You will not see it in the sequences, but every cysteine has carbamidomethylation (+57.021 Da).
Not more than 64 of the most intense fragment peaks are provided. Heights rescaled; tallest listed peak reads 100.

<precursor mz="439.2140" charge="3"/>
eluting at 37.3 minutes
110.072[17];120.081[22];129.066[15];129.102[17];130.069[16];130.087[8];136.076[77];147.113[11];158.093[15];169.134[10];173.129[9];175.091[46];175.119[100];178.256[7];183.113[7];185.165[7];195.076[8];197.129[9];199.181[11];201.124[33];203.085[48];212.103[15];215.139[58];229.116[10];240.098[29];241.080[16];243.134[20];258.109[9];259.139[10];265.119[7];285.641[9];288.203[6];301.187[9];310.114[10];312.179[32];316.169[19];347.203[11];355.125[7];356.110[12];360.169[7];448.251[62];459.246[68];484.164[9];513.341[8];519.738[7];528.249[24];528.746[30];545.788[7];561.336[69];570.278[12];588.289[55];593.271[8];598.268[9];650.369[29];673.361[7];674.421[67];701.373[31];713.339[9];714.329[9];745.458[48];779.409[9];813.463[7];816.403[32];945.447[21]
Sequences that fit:
1. LEQEDLEFHR | 0.99
PTMs: none | Formula: C57H86N16O20 | Monoisotopic mass: 1314.6204 Da | Explained intensity: 38% | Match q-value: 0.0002 | Stretches of unproven order: L1-E2
Identified fragments:
110.072[17] = imm H;120.081[22] = imm F;129.066[15] = none;129.102[17] = none;130.069[16] = none;130.087[8] = none;136.076[77] = none;147.113[11] = none;158.093[15] = y1-17;169.134[10] = none;173.129[9] = none;175.091[46] = none;175.119[100] = y1;178.256[7] = none;183.113[7] = none;185.165[7] = none;195.076[8] = none;197.129[9] = none;199.181[11] = none;201.124[33] = none;203.085[48] = none;212.103[15] = none;215.139[58] = a2;229.116[10] = none;240.098[29] = none;241.080[16] = none;243.134[20] = b2;258.109[9] = none;259.139[10] = none;265.119[7] = none;285.641[9] = y4-18(2+);288.203[6] = none;301.187[9] = none;310.114[10] = none;312.179[32] = y2;316.169[19] = none;347.203[11] = none;355.125[7] = none;356.110[12] = none;360.169[7] = none;448.251[62] = none;459.246[68] = y3;484.164[9] = none;513.341[8] = none;519.738[7] = none;528.249[24] = y8-18(2+);528.746[30] = y8-17(2+);545.788[7] = none;561.336[69] = none;570.278[12] = y4-18;588.289[55] = y4;593.271[8] = none;598.268[9] = none;650.369[29] = none;673.361[7] = none;674.421[67] = none;701.373[31] = y5;713.339[9] = none;714.329[9] = none;745.458[48] = none;779.409[9] = none;813.463[7] = none;816.403[32] = y6;945.447[21] = y7

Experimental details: The specimen is from Moorella thermoacetica ATCC 39073. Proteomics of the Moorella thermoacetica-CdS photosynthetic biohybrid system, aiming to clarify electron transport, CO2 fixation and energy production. Recorded for this sample: strain: ATCC 39073. The proteins underwent trypsin digestion. Acquisition: HCD on Orbitrap Fusion Lumos.